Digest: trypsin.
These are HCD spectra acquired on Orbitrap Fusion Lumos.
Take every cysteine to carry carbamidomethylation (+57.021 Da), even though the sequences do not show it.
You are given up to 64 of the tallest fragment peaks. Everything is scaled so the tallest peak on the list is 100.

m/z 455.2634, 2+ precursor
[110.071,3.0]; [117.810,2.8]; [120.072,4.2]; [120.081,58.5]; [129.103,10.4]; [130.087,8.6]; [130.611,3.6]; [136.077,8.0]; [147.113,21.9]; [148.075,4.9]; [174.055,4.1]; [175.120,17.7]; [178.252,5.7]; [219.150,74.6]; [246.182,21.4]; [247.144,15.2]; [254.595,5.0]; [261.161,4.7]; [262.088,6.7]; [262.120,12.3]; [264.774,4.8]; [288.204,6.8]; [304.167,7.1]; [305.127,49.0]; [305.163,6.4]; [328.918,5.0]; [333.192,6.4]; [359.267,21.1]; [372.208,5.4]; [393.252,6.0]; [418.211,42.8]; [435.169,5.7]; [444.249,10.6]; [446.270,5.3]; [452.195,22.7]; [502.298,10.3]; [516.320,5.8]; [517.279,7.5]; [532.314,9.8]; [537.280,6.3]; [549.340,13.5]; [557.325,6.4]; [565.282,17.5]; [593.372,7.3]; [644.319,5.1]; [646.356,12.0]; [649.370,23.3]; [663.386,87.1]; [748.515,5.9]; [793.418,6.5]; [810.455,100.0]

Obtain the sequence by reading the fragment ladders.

Precursor m/z 455.2634 at 2+ works out to 908.512 Da neutral mass.

Start at 19.018 (water plus a proton) and follow the y series from the C-terminus:
y1 147.113: +128.095 = K
y2 246.182: +99.069 = V
y3 359.267: +113.085 = L/I
y4 549.340: +190.073 = W(+3.99)
y5 663.386: +114.046 = N
y6 810.455: +147.069 = F
Intact peptide (MH+) less the final y ion: 99.06 = V

Spectrum assigned to VFNW(+3.99)LVK (calc. 908.512 Da). The steps do not tell L from I, so the letters chosen there are not shown by the ladders.

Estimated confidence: fairly high
Peak labels:
* 147.113 = y1
* 246.182 = y2
* 359.267 = y3
* 549.340 = y4
* 663.386 = y5
* 810.455 = y6
* 247.144 = b2
* 129.103 = y1-H2O
* 130.087 = y1-NH3
* 532.314 = y4-NH3
* 646.356 = y5-NH3
* 219.150 = a2
* 333.192 = a3
* 262.120 = internal FN
* 304.167 = internal W(+3.99)L
* 305.127 = internal NW(+3.99)
* 418.211 = internal NW(+3.99)L
* 452.195 = internal FNW(+3.99)
* 517.279 = internal NW(+3.99)LV
* 565.282 = internal FNW(+3.99)L
* 120.081 = imm F